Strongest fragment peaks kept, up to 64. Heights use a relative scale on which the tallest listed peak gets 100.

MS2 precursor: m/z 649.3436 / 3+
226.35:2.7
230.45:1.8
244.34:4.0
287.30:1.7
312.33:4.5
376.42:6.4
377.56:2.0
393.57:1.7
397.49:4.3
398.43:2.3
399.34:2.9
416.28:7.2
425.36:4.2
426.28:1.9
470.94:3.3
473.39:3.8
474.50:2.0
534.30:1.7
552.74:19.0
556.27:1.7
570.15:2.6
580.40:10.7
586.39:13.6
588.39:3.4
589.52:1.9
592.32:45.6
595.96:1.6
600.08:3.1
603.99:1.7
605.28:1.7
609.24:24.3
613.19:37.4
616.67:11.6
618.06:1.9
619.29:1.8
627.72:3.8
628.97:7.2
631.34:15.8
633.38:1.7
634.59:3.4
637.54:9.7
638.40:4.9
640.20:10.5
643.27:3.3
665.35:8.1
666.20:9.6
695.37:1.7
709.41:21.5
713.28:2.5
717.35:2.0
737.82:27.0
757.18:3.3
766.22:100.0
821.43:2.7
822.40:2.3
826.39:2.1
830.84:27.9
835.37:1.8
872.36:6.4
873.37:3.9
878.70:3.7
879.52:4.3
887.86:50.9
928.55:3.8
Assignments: 376.42 [y_1 +K[+229.1629]] | 470.94 [y_6^2] | 552.74 [y_7^2 +Y] | 609.24 [y_8^2 +L] | 709.41 [y_10^2 +SL] | 737.82 [y_11^2 +G] | 766.22 [y_12^2 +G] | 830.84 [y_13^2 +E] | 887.86 [y_14^2 +N] | 592.32 [y_14^3] | 416.28 [b_4] | 665.35 [y_9^2 or y_4-H2O] | 377.56 [y_1 isotope]
Proposed sequence: TANEGGSLLYEQLGHK[+229.1629], 0.99
PTMs: a TMT 6/10/11-plex tag on K16
Error: -0.9 ppm
Explained intensity: 58%
Bonds covered: 9 of 15
Protein: Sodium-coupled neutral amino acid symporter 2 (Slc38a2, Q8CFE6)
Species: Mus musculus

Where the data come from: Sample origin: Mus musculus. Recorded for this sample: strain: C2C12; material: myoblast cells; treatment: APEX-galectin-1 proximity labeling; extract: streptavidin enrichment of biotinylated proteins. Protein cleavage by trypsin. Setup: Orbitrap Fusion, CID. Expect fragment mass errors of up to 0.5 m/z.